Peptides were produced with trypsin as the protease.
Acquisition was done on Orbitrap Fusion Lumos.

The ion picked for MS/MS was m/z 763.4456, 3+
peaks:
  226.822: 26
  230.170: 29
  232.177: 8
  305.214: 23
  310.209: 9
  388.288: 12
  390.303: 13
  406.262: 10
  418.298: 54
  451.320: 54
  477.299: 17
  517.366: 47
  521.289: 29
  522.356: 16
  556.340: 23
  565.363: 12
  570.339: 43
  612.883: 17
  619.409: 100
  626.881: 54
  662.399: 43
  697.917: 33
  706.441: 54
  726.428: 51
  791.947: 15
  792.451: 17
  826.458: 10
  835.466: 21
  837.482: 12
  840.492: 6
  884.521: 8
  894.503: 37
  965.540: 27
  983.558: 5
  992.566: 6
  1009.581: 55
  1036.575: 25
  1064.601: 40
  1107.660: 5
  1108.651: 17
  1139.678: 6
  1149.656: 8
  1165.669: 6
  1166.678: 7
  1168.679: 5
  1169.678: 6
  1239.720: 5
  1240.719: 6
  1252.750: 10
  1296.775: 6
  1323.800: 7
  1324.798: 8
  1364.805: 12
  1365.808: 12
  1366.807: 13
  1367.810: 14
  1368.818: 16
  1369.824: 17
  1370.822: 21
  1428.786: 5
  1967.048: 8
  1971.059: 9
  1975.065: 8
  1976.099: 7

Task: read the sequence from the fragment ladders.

Precursor m/z 763.4456, charge 3+, neutral mass 2287.315 Da.

The y-ion series, read from the C-terminus, with a start of 19.018 (water plus a proton):
y1 451.320: +432.302 = K(+304.21)
y2 522.356: +71.036 = A
y3 619.409: +97.053 = P
y4 706.441: +87.032 = S
y5 837.482: +131.041 = M
y6 894.503: +57.021 = G
y7 965.540: +71.037 = A
y8 1036.575: +71.035 = A
y9 1149.656: +113.081 = L/I
Beyond the last y ion, up to the whole peptide (MH+): 1138.67 = a gap that this step does not resolve

From a start of one proton (1.007), the b ions read from the N-terminal end:
b1 406.262: +405.255 = T with the terminal +304.21
b2 521.289: +115.027 = D
b4 1139.678: +618.389 = a gap that could be K(+304.21) + W
b5 1252.750: +113.072 = L/I
b6 1323.800: +71.050 = A

Sequence with mass gaps: [TMTpro]-TD[618.389]LAAGMSPAK[TMTpro]. L is written for L/I.

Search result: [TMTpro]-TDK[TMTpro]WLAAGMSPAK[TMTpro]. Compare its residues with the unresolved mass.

618.389 Da is K[TMTpro]W, whose residues add up to 618.381.
Whole peptide: calculated 2287.318 Da, measured 2287.315.

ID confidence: 99%
Labelled peaks: 305.214 intact tag, 310.209 y3++, 406.262 b1, 451.320 y1, 477.299 b3++, 521.289 b2, 522.356 y2, 570.339 b4++, 619.409 y3, 626.881 b5++, 662.399 b6++, 697.917 b7++, 706.441 y4, 726.428 b8++, 791.947 b9++, 792.451 b9++ isotope, 826.458 b10-H2O++, 835.466 b10++, 837.482 y5, 884.521 y11++, 894.503 y6, 965.540 y7, 1036.575 y8, 1139.678 b4, 1149.656 y9, 1252.750 b5, 1323.800 b6, 1324.798 b6 isotope